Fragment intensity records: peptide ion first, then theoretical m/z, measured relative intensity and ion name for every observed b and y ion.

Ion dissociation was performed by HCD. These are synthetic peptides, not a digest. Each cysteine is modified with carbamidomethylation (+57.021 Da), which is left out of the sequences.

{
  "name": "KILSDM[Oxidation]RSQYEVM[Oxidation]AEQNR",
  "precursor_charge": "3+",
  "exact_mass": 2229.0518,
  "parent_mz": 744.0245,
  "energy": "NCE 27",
  "msms": [[994.944, 100, "y16++"], [938.402, 37, "y15++"], [1051.486, 37, "y17++"], [837.372, 32, "y13++"], [242.186, 16, "b2"], [617.300, 16, "y5"], [684.335, 16, "b11++"], [764.336, 16, "y6"], [863.404, 16, "y7"], [355.270, 11, "b3"], [557.329, 11, "b5"], [733.869, 11, "b12++"], [907.427, 11, "b15++"], [175.119, 5, "y1"], [417.220, 5, "y3"], [807.387, 5, "b13++"], [894.886, 5, "y14++"]]
}

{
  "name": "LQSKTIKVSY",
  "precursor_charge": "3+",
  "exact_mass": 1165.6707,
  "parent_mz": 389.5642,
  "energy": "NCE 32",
  "msms": [[182.081, 100, "y1"], [269.113, 75, "y2"], [496.277, 49, "y4"], [242.150, 19, "b2"], [710.408, 19, "y6"], [558.325, 15, "b5"], [609.361, 15, "y5"], [419.755, 7, "y7++"], [368.182, 5, "y3"], [463.271, 5, "y8++"], [838.503, 5, "y7"], [671.409, 4, "b6"], [527.301, 3, "y9++"], [329.182, 2, "b3"]]
}

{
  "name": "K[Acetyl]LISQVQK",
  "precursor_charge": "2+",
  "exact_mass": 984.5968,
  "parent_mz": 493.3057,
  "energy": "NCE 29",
  "msms": [[702.414, 100, "y6"], [589.330, 48, "y5"], [284.197, 41, "b2"], [815.499, 23, "y7"], [397.281, 15, "b3"], [147.113, 13, "y1"], [275.171, 12, "y2"], [374.240, 9, "y3"], [484.313, 5, "b4"], [502.298, 5, "y4"], [612.372, 4, "b5"], [711.440, 4, "b6"], [839.499, 2, "b7"]]
}

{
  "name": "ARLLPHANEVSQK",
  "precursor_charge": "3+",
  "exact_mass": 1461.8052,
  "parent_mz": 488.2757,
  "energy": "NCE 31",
  "msms": [[501.778, 100, "b9++"], [344.716, 76, "b6++"], [454.314, 71, "b4"], [775.394, 44, "y7"], [594.828, 37, "b11++"], [147.113, 36, "y1"], [704.357, 29, "y6"], [437.256, 27, "b8++"], [380.235, 25, "b7++"], [362.203, 19, "y3"], [688.425, 16, "b6"], [461.272, 15, "y4"], [276.187, 12, "b5++"], [505.257, 12, "y9++"], [658.857, 11, "b12++"], [590.314, 10, "y5"], [341.230, 5, "b3"], [275.171, 4, "y2"], [912.453, 4, "y8"], [759.462, 3, "b7"], [228.146, 2, "b2"]]
}

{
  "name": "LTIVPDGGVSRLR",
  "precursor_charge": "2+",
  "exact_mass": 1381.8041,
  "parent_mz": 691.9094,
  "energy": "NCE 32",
  "msms": [[372.727, 100, "y7++"], [956.527, 76, "y9"], [478.767, 59, "y9++"], [939.515, 52, "b10"], [744.448, 40, "y7"], [215.139, 38, "b2"], [175.119, 32, "y1"], [528.301, 27, "y10++"], [1055.596, 25, "y10"], [328.223, 24, "b3"], [584.844, 15, "y11++"], [635.367, 15, "y12++"], [859.474, 15, "y8"], [427.292, 12, "b4"], [1095.616, 7, "b11"], [288.203, 6, "y2"], [430.241, 3, "y8++"], [1208.700, 3, "b12"], [639.371, 2, "b6"]]
}

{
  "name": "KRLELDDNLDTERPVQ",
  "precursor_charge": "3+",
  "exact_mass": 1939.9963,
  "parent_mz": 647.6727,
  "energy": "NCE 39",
  "msms": [[844.416, 100, "y7"], [729.389, 94, "y6"], [147.076, 77, "y1"], [870.468, 42, "b7"], [343.198, 33, "y3"], [628.341, 33, "y5"], [755.441, 33, "b6"], [984.511, 33, "b8"], [527.330, 29, "b4"], [499.299, 27, "y4"], [435.738, 19, "b7++"], [957.500, 17, "y8"], [640.414, 15, "b5"], [378.224, 14, "b6++"], [285.203, 10, "b2"], [246.145, 8, "y2"], [492.759, 8, "b8++"], [320.711, 5, "b5++"], [398.287, 5, "b3"], [264.169, 3, "b4++"], [549.301, 3, "b9++"], [799.910, 2, "b13++"], [1071.543, 2, "y9"], [1212.622, 2, "b10"]]
}